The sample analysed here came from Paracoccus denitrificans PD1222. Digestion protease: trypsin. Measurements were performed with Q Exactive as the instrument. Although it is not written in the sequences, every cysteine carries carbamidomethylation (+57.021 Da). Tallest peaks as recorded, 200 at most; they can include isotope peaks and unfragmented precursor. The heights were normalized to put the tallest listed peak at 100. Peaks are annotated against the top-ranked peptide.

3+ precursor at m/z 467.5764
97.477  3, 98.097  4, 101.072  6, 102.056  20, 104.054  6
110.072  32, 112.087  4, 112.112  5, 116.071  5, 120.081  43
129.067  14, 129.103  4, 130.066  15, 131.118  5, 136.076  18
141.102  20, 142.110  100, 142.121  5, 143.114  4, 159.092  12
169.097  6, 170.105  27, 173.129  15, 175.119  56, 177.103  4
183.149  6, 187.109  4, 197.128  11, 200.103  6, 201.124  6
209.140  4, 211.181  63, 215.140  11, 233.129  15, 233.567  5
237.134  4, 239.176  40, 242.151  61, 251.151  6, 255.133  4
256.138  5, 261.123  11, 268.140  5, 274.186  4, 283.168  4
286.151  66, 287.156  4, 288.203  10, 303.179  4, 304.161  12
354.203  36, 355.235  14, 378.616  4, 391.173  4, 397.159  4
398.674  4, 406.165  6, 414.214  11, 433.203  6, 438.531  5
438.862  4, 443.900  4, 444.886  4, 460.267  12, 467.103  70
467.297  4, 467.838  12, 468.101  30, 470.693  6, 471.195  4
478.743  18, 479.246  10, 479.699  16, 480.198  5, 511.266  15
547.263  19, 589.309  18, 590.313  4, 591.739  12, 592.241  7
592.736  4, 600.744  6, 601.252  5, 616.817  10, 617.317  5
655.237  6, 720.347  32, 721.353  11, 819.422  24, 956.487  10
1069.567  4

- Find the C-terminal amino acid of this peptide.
  That is arginine (R).

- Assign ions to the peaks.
  102.056 is immonium E, 104.054 is immonium M, 110.072 is immonium H, 112.087 is immonium R-NH3, 136.076 is immonium Y, 141.102 is a2+, 159.092 is immonium W, 169.097 is b2+, 175.119 is y1+, 274.186 is y2+, 286.151 is y4-H2O++, 304.161 is a3+, 414.214 is int(YLH), 443.900 is y10+++, 460.267 is y3+, 478.743 is y7++, 479.246 is y7++ M+1, 511.266 is int(PYLH), 589.309 is y4+, 590.313 is y4+ M+1, 616.817 is y9++, 617.317 is y9++ M+1, 720.347 is y5+, 721.353 is y5+ M+1, 819.422 is y6+, 956.487 is y7+, 1069.567 is y8+

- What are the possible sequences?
  APYLHVMEWVR [confident]